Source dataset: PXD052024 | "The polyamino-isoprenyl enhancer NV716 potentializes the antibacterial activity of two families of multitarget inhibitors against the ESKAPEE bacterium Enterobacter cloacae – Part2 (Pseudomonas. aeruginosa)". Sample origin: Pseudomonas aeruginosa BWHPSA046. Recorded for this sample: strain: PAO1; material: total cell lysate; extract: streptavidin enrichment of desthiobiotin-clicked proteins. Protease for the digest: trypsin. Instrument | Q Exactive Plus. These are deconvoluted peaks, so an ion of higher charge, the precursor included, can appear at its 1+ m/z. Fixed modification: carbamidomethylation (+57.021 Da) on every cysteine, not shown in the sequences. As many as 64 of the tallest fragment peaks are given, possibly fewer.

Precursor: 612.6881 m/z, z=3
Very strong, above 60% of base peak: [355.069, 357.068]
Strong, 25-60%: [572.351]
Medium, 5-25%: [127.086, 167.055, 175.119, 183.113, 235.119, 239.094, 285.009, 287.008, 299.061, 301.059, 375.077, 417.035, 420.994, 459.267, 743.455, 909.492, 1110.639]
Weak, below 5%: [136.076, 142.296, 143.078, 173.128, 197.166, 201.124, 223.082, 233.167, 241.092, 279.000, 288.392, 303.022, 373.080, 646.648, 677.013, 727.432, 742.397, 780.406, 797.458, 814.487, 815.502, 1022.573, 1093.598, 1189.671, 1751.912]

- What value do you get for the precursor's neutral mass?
  Subtract 1.00728 from the m/z and multiply the result by 3: 1835.042 Da.

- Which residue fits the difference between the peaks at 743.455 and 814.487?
  Measured gap 71.032 versus residue mass 71.037: a match to alanine (A).

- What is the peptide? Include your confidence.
  VTVPHIDFLAK[Carbamyl]INAVR, highly likely, 90%

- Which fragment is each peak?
  175.119 y1, 459.267 y4, 572.351 y5, 743.455 y6, 814.487 y7, 1189.671 y10, 201.124 b2, 909.492 b8, 1022.573 b9, 1093.598 b10, 797.458 y7-NH3, 183.113 b2-H2O, 173.128 a2

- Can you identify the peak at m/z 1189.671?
  m/z 1189.671 corresponds to y10, i.e. the last 10 residues (DFLAKINAVR), charge 1+.

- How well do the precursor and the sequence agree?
  Compared with the calculated m/z (612.6879), the error amounts to +0.4 ppm.